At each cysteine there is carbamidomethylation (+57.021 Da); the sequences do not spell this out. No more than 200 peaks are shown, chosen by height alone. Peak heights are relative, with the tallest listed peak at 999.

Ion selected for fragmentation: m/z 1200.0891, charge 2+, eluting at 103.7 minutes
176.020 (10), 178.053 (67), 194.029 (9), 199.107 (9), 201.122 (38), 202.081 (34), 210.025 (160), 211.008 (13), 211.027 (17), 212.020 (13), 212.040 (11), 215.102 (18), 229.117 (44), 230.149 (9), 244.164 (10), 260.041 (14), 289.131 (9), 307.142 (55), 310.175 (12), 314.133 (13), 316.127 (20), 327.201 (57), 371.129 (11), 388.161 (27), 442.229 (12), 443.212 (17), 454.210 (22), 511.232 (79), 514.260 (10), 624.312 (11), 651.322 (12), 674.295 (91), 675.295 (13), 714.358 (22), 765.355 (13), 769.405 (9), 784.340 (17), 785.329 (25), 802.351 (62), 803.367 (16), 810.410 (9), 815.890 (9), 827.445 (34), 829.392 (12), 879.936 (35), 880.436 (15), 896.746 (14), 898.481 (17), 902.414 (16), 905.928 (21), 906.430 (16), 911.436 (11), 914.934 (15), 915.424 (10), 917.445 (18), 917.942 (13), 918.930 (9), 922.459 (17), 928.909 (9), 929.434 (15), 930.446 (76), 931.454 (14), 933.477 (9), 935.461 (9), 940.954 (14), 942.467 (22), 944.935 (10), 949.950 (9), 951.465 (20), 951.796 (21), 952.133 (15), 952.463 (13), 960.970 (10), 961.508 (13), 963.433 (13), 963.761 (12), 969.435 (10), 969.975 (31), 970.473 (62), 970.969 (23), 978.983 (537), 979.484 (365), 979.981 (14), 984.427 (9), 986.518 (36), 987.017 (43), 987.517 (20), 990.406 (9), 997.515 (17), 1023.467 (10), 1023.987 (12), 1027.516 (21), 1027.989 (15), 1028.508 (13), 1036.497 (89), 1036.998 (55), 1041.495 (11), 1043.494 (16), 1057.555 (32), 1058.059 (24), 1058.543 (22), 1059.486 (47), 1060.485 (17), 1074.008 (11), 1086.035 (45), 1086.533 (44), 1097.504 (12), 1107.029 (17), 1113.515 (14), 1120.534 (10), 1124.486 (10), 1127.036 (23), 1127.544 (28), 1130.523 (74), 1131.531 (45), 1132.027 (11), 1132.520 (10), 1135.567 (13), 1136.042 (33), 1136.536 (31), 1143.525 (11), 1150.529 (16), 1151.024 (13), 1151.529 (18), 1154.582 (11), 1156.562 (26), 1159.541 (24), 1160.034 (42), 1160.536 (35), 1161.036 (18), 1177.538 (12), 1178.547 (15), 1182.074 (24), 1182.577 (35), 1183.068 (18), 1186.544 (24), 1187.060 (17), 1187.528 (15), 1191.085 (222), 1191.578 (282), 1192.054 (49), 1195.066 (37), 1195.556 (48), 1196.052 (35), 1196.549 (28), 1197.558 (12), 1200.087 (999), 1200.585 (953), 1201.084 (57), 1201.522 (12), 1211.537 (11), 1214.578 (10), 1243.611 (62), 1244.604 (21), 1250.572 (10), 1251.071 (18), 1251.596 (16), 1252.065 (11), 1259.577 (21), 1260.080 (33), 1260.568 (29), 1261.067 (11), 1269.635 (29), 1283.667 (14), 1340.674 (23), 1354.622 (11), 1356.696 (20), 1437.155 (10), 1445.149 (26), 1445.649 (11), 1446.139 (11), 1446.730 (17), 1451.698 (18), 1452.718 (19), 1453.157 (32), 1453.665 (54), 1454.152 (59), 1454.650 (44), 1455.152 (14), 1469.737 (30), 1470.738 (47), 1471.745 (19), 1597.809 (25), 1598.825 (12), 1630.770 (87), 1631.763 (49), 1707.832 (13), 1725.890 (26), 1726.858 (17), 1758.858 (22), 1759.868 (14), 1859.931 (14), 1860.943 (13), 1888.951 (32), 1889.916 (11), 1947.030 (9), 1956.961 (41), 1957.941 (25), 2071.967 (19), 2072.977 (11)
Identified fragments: y2 307.142; y3 454.210; y4 511.232; y5 674.295; y6 802.351; y7 930.446; y8 1059.486; y9 1130.523; y10 1243.611; y11 1356.696; y12 1470.738; y13 1630.770; y13++ 815.890; y14 1758.858; y14++ 879.936; y16 1956.961; y16++ 978.983; y17 2071.967; y17++ 1036.497; y18++ 1086.035; y19++ 1135.567; b2 229.117; b4 443.212; b7 769.405; b8 929.434; b10 1156.562; b11 1269.635; b12 1340.674; b13 1469.737; b14 1597.809; b15 1725.890; b16 1888.951; b19++ 1127.036; y2-H2O 289.131; y6-NH3 785.329; y16-H2O++ 969.975; y16-NH3++ 970.473; y17-NH3++ 1027.989; b3-H2O 310.175; b8-H2O 911.436; b13-H2O 1451.698; a2 201.122; a16 1860.943; precursor-H2O++ 1191.085; precursor++ 1200.087; int(PT) 199.107; int(VD) 215.102; int(TK) 230.149; int(DPT) 314.133; int(PTK) 327.201; int(CNL) 388.161; int(DPTK) 442.229; int(PTKCNL) 714.358; y5 M+1 675.295; y14++ M+1 880.436; y7 M+1 931.454; y16-NH3++ M+1 970.969; y16++ M+1 979.484; y16++ M+2 979.981; y17++ M+1 1036.998; y8 M+1 1060.485; y18++ M+1 1086.533; b19++ M+1 1127.544; y9 M+1 1131.531; precursor-H2O++ M+1 1191.578; precursor++ M+1 1200.585; precursor++ M+2 1201.084; y10 M+1 1244.604; y12 M+1 1471.745; b14 M+1 1598.825; y13 M+1 1631.763; y14 M+1 1759.868; y17 M+1 2072.977
Best hit: EVVDPTKCNLLAEKQYGFCK
Certainty: high, 99%
Other candidates: none
Molecular formula: C105H167N27O33S2
Precursor mass error: -1.0 ppm
Backbone bonds with an ion: 18 of 19
From protein: Alpha-2-HS-glycoprotein (AHSG, P12763)
Location: 212-231
Measured neutral mass: 2398.164 Da

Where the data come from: Species in the dataset: Homo sapiens and Mus musculus. The protein sample was treated with trypsin for digestion. MS instrument: Q Exactive.